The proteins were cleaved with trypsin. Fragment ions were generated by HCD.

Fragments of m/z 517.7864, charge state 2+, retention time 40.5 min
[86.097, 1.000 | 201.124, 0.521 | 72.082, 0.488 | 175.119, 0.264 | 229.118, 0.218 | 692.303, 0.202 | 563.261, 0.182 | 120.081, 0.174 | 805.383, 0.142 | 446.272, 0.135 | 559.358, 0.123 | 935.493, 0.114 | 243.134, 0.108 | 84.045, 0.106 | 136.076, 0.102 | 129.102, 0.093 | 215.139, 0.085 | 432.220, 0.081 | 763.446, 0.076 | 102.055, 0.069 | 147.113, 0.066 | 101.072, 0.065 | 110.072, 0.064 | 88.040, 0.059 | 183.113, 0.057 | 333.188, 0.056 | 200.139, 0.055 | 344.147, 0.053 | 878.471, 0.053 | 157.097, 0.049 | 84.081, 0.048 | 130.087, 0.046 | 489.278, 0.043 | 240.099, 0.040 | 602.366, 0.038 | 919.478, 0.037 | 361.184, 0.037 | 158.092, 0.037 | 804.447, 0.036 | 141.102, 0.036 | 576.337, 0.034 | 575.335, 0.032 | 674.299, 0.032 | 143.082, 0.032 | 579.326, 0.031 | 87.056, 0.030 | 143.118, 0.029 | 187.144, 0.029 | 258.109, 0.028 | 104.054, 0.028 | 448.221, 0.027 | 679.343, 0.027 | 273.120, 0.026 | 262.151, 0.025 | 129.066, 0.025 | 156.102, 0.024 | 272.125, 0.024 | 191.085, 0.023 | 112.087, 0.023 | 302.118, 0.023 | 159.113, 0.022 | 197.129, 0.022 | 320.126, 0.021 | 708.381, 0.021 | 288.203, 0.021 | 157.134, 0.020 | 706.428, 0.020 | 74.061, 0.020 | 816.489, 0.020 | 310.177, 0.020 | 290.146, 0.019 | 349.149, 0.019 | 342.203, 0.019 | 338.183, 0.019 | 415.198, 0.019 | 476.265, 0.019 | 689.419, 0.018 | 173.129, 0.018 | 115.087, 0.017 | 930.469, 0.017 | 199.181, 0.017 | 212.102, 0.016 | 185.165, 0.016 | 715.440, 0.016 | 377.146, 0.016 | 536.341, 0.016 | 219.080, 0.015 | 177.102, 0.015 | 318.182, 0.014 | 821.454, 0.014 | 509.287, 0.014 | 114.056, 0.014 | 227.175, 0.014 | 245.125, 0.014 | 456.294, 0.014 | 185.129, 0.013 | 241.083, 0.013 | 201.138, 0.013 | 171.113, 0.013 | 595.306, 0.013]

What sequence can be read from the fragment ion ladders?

Precursor record: m/z 517.7864 | charge 2+ | neutral mass 1033.558 Da.

From a start of water plus a proton (19.018), the y ions read from the C-terminal end:
y1 175.119: +156.101 = R
y2 262.151: +87.032 = S
y3 333.188: +71.037 = A
y4 446.272: +113.084 = L/I
y5 559.358: +113.086 = L/I
y6 706.428: +147.070 = F
y7 763.446: +57.018 = G
y8 878.471: +115.025 = D
y9 935.493: +57.022 = G
From the last y ion to the whole peptide (MH+): 99.07 = V

b ions in order from the N-terminus, measured from a proton (1.007):
b? 157.097: +156.090 = possibly R, or G + V (order not shown)
b? 272.125: +115.028 = D

Sequence matched: VGDGFILASR (theoretical mass 1033.556 Da). Caveat: nothing in these steps tells L from I.

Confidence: confident
Peaks accounted for:
y1	175.119
y2	262.151
y3	333.188
y4	446.272
y5	559.358
y6	706.428
y7	763.446
y8	878.471
y9	935.493
b2	157.097
b3	272.125
y1-NH3	158.092
y2-NH3	245.125
a2	129.102
internal LA-CO	157.134
internal LA	185.129
internal IL-CO	199.181
internal IL	227.175
internal GFI	318.182
internal DGF	320.126
internal GDGF	377.146
immonium V	72.082
immonium L/I	86.097
immonium D	88.040
immonium R-NH3	112.087
immonium F	120.081
Likely co-fragmented peptide: DIIEMAADR, charge 2, m/z 517.25; its peaks: b2 229.118, y2 290.146, b3 342.203, y3 361.184, y4 432.220, y5 563.261, y6 692.303, y7 805.383